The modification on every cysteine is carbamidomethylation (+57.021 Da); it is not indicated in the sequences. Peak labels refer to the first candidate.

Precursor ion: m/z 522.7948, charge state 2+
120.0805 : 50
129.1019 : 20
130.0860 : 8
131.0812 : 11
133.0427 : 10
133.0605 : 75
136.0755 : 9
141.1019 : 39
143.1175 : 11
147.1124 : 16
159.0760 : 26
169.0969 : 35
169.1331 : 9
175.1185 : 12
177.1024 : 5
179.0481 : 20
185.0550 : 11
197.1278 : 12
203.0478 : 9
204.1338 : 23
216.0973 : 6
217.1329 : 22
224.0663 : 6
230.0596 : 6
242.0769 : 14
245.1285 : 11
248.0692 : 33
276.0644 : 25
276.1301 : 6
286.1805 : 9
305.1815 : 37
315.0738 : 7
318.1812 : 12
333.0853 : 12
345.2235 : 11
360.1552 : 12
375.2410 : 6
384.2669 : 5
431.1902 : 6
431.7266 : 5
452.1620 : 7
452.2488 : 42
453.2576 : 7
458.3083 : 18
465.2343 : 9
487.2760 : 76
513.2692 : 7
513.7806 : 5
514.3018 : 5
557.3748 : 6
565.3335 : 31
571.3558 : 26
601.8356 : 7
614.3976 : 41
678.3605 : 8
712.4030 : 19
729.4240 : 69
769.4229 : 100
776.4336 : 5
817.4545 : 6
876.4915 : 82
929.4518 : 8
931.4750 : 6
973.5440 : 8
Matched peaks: 175.1185 is y1 +R; 345.2235 is y3 +GL; 458.3083 is y4 +I; 557.3748 is y5 +V; 614.3976 is y6 +G; 729.4240 is y7 +D; 876.4915 is y8 +F; 973.5440 is y9 +P; 487.2760 is y9^2+; 169.0969 is b2 +AP; 431.1902 is b4 +FD; 712.4030 is y7-17; 141.1019 is a2; 360.1552 is PFD internal; 120.0805 is immonium F
Interpretation: APFDGVIGLR
Certainty: near certain
Elemental formula: C48H77N13O13 | Theoretical neutral mass: 1043.5764 Da | Precursor error: -1.3 ppm | Explained intensity: 38% | Bonds covered: 8 of 9 | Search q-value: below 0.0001 | Residues whose order the peaks leave open: G8-L9

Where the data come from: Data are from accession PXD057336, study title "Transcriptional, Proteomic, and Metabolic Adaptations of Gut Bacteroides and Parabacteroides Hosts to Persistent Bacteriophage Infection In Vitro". Protein digestion was performed with trypsin. Instrument: Orbitrap Exploris 480, HCD.